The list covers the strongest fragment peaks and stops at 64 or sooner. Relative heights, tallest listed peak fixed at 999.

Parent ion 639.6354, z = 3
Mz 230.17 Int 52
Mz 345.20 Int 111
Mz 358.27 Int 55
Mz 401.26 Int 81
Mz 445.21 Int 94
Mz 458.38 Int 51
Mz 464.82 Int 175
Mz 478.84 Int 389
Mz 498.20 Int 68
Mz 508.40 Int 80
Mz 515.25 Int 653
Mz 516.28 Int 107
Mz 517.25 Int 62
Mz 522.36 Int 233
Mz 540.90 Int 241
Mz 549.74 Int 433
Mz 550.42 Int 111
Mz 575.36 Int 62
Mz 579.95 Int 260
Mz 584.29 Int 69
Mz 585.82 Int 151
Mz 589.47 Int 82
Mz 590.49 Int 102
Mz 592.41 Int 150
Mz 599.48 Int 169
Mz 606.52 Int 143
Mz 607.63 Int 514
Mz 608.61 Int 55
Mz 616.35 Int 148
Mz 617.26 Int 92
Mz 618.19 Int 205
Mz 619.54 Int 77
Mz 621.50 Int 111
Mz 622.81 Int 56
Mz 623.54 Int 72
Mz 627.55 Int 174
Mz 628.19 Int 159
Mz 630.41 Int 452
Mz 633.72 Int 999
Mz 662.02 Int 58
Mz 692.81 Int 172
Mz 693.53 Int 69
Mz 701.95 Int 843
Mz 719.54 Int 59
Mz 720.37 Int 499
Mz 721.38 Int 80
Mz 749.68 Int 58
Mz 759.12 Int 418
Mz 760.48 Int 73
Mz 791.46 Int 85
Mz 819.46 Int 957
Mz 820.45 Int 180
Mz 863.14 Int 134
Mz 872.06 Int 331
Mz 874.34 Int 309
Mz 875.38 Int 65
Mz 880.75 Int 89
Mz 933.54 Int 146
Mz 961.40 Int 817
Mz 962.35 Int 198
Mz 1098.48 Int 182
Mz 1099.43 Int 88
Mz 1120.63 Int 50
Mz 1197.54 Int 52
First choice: [+229.1629]-QSFQVHSDEDNPER 99%
Mods: a TMT 6/10/11-plex tag on the N-terminus; Chemical formula: C77[13C]4H122N23[15N]O30; Error: -1.0 ppm; Residues the ladder does not order: P12-E13
Explained peaks: 633.72 is prec-H2O+++; 819.46 is b5; 701.95 is b10++; 961.40 is y8; 515.25 is y4; 720.37 is b4; 630.41 is y5; 549.74 is y9++; 759.12 is b11++; 478.84 is b6++; 872.06 is b13++; 874.34 is y7; 579.95 is b8++; 540.90 is y9-H2O++; 522.36 is b7++; 962.35 is y8 isotope; 1098.48 is y9; 820.45 is b5 isotope; 692.81 is b10-H2O++; 599.48 is y10++; 592.41 is b3; 863.14 is b13-H2O++; 516.28 is y4 isotope; 590.49 is y10-H2O++; 445.21 is b2; 1099.43 is y9 isotope; 791.46 is a5; 401.26 is y3; 721.38 is b4 isotope; 498.20 is y4-NH3; 875.38 is y7 isotope; 575.36 is b3-NH3; 358.27 is b1; 1197.54 is y10

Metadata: The sample was sourced from Rattus norvegicus. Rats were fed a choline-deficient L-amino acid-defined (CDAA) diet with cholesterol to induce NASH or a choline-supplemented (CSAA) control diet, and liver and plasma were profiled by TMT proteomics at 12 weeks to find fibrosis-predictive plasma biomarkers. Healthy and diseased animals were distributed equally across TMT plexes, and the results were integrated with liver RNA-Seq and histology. The sample: strain: Han Wistar (RjHan:WI); time: 12 weeks on diet; diet: CDAA and CSAA animals mixed in one TMT plex. Proteins were proteolysed with trypsin. Instrument: Orbitrap Fusion Lumos; fragmentation: CID. Fragments were measured at unit resolution, so match them within 0.5 m/z.